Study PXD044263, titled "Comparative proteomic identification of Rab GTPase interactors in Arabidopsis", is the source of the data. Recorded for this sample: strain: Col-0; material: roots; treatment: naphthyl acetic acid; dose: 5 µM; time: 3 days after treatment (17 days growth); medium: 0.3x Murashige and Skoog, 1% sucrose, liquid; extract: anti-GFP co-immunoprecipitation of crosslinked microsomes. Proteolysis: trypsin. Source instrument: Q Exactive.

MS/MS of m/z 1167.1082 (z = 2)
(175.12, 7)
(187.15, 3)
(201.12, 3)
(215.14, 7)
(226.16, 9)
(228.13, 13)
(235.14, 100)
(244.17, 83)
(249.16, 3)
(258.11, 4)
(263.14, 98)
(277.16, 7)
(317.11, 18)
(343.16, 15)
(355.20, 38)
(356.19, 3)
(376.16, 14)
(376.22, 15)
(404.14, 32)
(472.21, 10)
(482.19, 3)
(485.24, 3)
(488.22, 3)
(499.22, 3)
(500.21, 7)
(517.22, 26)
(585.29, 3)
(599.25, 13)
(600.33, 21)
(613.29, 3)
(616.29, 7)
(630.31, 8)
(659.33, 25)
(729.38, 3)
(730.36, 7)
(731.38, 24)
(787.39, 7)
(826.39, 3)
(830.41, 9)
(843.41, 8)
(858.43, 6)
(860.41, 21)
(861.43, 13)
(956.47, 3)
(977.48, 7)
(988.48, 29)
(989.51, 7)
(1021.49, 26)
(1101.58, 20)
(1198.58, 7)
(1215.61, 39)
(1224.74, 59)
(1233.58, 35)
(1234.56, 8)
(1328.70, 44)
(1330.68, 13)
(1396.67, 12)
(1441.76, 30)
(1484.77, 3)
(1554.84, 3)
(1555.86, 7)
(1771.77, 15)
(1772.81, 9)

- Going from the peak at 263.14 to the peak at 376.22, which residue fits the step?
  Peak-to-peak difference 113.08; matches leucine or isoleucine (L/I), residue mass 113.08.

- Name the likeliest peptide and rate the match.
  1. VYLSSNDLLLNLQEMNLEPK: secure, 99%

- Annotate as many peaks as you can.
  235.14 a2, 263.14 b2, 244.17 y2, 1328.70 y11, 1215.61 y10, 355.20 y3-H2O, 404.14 int(SSND), 1441.76 y12, 988.48 y8, 731.38 y6, 600.33 y5, 860.41 y7, 1101.58 y9, 317.11 int(SND), 376.22 b3, 343.16 int(NDL), 228.13 int(LN), 226.16 y2-H2O, 843.41 y7-NH3, 1198.58 y10-NH3, 277.16 int(YL), 258.11 int(QE), 249.16 int(YL-CO), 356.19 int(NLQ), 201.12 int(LS), 1554.84 y13, 488.22 int(EMNL)

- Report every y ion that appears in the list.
  y2, y5, y6, y7, y8, y9, y10, y11, y12 and y13.

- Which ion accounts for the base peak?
  Ion a2 is the peak at m/z 235.14: the first 2 residues (VY), charge 1+, minus CO.

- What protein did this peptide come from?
  Prohibitin-2, mitochondrial (PHB2, Q9ZNT7), residues 266 to 285 (shared; other genes: 1).

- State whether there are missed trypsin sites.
  No.